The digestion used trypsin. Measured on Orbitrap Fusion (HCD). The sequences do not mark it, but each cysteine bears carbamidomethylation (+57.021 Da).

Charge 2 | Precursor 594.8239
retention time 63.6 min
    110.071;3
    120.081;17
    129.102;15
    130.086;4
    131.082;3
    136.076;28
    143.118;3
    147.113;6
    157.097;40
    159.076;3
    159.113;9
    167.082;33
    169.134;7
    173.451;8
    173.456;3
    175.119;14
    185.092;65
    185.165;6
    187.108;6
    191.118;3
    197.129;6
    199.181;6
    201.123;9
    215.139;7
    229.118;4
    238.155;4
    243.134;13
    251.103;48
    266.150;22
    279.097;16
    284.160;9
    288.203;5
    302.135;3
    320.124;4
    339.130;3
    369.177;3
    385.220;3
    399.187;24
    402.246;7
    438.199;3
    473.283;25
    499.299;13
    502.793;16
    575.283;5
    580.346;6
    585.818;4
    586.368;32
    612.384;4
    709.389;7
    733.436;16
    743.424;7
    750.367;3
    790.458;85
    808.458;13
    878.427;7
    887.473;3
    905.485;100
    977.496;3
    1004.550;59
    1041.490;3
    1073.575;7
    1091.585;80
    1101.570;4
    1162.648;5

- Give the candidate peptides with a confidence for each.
  PSVDGFLANLR [99%]

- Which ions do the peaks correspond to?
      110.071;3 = unknown
    120.081;17 = imm F
    129.102;15 = unknown
    130.086;4 = unknown
    131.082;3 = unknown
    136.076;28 = unknown
    143.118;3 = unknown
    147.113;6 = unknown
    157.097;40 = a2
    159.076;3 = unknown
    159.113;9 = int. SV-CO
    167.082;33 = b2-H2O
    169.134;7 = unknown
    173.451;8 = unknown
    173.456;3 = unknown
    175.119;14 = y1
    185.092;65 = b2
    185.165;6 = unknown
    187.108;6 = int. SV
    191.118;3 = unknown
    197.129;6 = unknown
    199.181;6 = unknown
    201.123;9 = unknown
    215.139;7 = unknown
    229.118;4 = unknown
    238.155;4 = unknown
    243.134;13 = unknown
    251.103;48 = unknown
    266.150;22 = b3-H2O
    279.097;16 = unknown
    284.160;9 = b3
    288.203;5 = y2
    302.135;3 = int. SVD
    320.124;4 = int. DGF
    339.130;3 = unknown
    369.177;3 = unknown
    385.220;3 = y3-NH3
    399.187;24 = b4
    402.246;7 = y3
    438.199;3 = b5-H2O
    473.283;25 = y4
    499.299;13 = unknown
    502.793;16 = unknown
    575.283;5 = unknown
    580.346;6 = unknown
    585.818;4 = prec-H2O²⁺
    586.368;32 = y5
    612.384;4 = unknown
    709.389;7 = unknown
    733.436;16 = y6
    743.424;7 = unknown
    750.367;3 = unknown
    790.458;85 = y7
    808.458;13 = unknown
    878.427;7 = unknown
    887.473;3 = y8-H2O
    905.485;100 = y8
    977.496;3 = unknown
    1004.550;59 = y9
    1041.490;3 = unknown
    1073.575;7 = y10-H2O
    1091.585;80 = y10
    1101.570;4 = unknown
    1162.648;5 = unknown

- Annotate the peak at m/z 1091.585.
  m/z 1091.585 is identified as y10, representing the last 10 residues (SVDGFLANLR), charge 1+.